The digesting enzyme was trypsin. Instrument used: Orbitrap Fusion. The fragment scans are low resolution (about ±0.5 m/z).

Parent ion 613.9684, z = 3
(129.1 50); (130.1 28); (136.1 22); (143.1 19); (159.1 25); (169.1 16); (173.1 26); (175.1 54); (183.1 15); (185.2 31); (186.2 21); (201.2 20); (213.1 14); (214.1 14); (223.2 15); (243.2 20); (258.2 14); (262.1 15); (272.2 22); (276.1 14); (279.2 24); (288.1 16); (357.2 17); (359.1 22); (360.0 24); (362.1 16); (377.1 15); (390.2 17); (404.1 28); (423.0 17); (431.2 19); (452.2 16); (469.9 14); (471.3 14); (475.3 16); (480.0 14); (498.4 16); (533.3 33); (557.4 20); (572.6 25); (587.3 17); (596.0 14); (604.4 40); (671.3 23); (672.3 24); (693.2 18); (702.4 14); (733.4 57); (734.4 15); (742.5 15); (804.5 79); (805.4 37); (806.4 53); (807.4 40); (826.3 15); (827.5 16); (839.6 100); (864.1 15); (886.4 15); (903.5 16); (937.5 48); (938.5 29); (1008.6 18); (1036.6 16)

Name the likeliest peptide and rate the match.
1. LDRYEEMVAEAEKTR: 0.99

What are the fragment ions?
804.5 = y7 | 733.4 = y6 | 175.1 = y1 | 806.4 = b6 or y13²⁺ | 937.5 = b7 | 604.4 = y5 | 805.4 = y7 M+1 | 533.3 = y4 | 938.5 = b7 M+1 | 404.1 = y3 or b6²⁺ | 136.1 = imm(Y) | 201.2 = a2 | 357.2 = a3 | 587.3 = y5-NH3 | 1036.6 = b8 | 452.2 = y8²⁺ | 903.5 = y8 | 864.1 = y14²⁺ | 886.4 = y8-NH3 | 734.4 = y6 M+1 | 258.2 = y2-H2O | 276.1 = y2

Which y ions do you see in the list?
y1, y2, y4, y5, y6, y7, y8 and y14.

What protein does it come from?
Energy-dependent translational throttle protein EttA (ettA, I7FI28), residues 287 to 301.

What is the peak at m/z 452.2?
That's y8²⁺ at m/z 452.2, in other words the last 8 residues (VAEAEKTR), charge 2+.

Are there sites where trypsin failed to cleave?
2 left uncut: after R3 and K13.